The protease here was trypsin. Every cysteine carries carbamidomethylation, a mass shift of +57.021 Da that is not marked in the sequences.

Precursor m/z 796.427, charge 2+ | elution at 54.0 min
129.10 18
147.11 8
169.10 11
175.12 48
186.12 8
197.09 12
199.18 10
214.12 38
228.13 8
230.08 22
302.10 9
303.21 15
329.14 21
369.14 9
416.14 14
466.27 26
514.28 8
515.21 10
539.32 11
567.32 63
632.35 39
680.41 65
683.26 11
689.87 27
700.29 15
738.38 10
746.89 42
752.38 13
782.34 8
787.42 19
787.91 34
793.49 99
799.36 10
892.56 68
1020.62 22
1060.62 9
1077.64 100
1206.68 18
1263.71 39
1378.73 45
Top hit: VNDGEGQVILTYKR
Reliability: 80%
Could also be: VNDGEGQVLLTYKR (20%)
Ion assignments under the best match: 1077.64 y9 | 793.49 y6 | 892.56 y7 | 680.41 y5 | 567.32 y4 | 175.12 y1 | 1378.73 y12 | 746.89 y13 2+ | 1263.71 y11 | 632.35 y11 2+ | 214.12 b2 | 787.91 p-NH3 2+ | 689.87 y12 2+ | 466.27 y3 | 1020.62 y8 | 230.08 ND internal | 329.14 b3 | 787.42 p-H2O 2+ | 1206.68 y10 | 700.29 b7 | 303.21 y2 | 416.14 NDGE internal | 197.09 b2-NH3 | 539.32 y9 2+ | 683.26 b7-NH3 | 515.21 b5 | 738.38 y13-NH3 2+ | 799.36 b8 | 302.10 DGE internal | 369.14 b4-NH3 | 1060.62 y9-NH3 | 228.13 QV internal | 186.12 a2